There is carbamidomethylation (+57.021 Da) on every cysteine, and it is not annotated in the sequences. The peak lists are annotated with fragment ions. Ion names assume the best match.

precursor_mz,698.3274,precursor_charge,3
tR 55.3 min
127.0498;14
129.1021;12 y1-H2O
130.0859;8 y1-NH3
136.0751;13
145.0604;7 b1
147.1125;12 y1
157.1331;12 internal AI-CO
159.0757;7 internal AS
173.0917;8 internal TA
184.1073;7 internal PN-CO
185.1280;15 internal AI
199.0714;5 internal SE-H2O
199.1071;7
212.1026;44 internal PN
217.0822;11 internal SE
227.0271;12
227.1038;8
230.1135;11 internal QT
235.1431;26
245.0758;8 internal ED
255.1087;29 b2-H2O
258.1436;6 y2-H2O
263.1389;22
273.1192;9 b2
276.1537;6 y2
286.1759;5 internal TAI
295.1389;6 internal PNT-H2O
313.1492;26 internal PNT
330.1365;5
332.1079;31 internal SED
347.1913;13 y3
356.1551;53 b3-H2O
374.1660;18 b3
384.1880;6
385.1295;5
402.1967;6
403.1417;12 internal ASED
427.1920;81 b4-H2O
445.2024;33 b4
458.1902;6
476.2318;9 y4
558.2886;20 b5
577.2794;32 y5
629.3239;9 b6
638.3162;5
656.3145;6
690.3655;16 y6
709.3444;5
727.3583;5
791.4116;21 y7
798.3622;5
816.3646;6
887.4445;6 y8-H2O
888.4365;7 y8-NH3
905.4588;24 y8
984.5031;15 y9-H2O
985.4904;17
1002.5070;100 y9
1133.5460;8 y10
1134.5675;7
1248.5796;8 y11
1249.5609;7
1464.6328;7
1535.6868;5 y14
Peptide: [Carbamyl]-TQTAIASEDMPNTLTEAEK (prob. 0.90)
Modified residues: carbamylation on the N-terminus
Chemical formula: C85H141N23O36S
Theoretical neutral mass: 2091.9630 Da
Error: -1.3 ppm
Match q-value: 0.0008
From protein: Spectrin beta chain, non-erythrocytic 1 (SPTBN1, Q01082)
Location: 1081-1099
Order taken from the database: S7-E8

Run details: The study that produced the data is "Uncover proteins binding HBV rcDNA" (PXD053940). Source organism: Homo sapiens. Sample conditions: strain: HepG2-NTCP-K7; material: cell extract; time: 5 min; extract: streptavidin bead pull-down, urea elution. Protein digestion was performed with trypsin. MS/MS on Orbitrap Exploris 480, fragmentation by HCD.